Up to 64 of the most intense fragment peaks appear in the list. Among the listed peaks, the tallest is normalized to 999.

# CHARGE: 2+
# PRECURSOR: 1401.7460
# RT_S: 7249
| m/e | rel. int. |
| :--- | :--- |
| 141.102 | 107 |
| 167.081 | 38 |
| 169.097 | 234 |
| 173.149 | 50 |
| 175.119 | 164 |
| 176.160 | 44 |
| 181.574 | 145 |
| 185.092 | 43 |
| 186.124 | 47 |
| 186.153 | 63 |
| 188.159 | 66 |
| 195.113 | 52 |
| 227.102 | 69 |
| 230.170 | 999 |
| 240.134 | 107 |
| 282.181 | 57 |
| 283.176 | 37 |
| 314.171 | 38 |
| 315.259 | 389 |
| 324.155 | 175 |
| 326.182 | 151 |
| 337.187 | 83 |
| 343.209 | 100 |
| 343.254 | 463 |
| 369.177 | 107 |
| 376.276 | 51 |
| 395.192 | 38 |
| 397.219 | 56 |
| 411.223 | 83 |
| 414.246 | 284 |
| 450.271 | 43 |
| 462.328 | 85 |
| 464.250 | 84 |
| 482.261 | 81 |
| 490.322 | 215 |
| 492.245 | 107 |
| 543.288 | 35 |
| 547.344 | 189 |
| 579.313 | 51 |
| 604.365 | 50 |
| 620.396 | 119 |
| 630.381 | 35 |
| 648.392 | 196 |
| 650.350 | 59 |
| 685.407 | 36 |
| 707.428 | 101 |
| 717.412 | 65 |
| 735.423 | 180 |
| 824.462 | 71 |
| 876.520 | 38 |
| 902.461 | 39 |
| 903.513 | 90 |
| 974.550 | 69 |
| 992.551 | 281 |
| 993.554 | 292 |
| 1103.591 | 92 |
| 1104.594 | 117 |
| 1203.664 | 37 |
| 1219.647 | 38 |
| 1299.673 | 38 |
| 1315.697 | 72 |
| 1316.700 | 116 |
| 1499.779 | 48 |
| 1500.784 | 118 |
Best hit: [TMT6plex]-LFGTSPAAEVTPSPPEPAPALEAPAR
Conf.: 99%
PTMs: a TMT 6/10/11-plex tag on the N-terminus | Monoisotopic mass: 2801.4802 Da | Mass error: -1.0 ppm | Explained intensity: 86% | Protein: Rab-like protein 6 (Rabl6, Q5U3K5) | Protein positions: 373-398
Peak annotations: 230.17 tag ion, 343.25 b1+, 315.26 a1+, 993.55 y10+ iso1, 414.25 y4+, 992.55 y10+, 169.10 int PA, 490.32 b2+, 648.39 b4+, 547.34 b3+, 735.42 b5+, 324.16 int PPE, 175.12 y1+, 326.18 y3-NH3+, 620.40 a4+, 1104.59 b9+ iso1, 1316.70 y13+ iso1, 141.10 int PA-CO, 240.13 int PAA, 369.18 int PAAE, 492.25 int PPEPA, 707.43 a5+, 343.21 y3+, 1103.59 b9+, 903.51 b7+, 462.33 a2+, 411.22 int PALE, 337.19 int PAPA, 482.26 int PALEA, 1315.70 y13+, 824.46 y8+, 974.55 b8+, 227.10 int PE, 717.41 b5-H2O+, 282.18 int PAL, 397.22 y4-NH3+, 195.11 int PP, 579.31 int PAPALE, 1499.78 y15+, 450.27 int PAPAL, 185.09 int SP, 167.08 int SP-H2O, 395.19 int PEPA, 314.17 int ALE, 543.29 y5+, 630.38 b4-H2O+

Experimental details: Sampled organism(s): Mus musculus. Conditions of this sample: strain: C57BL/6J background; material: hippocampus; time: postnatal day 20; extract: total proteome (phospho-enrichment flow-through), high-pH reversed-phase fraction; tmt mix: 5 control and 5 Ndr1/2 double knockout hippocampi; fraction: high-pH fraction 4. The proteins underwent trypsin digestion. The mass spectrometer used was Orbitrap Eclipse, with HCD as the fragmentation method.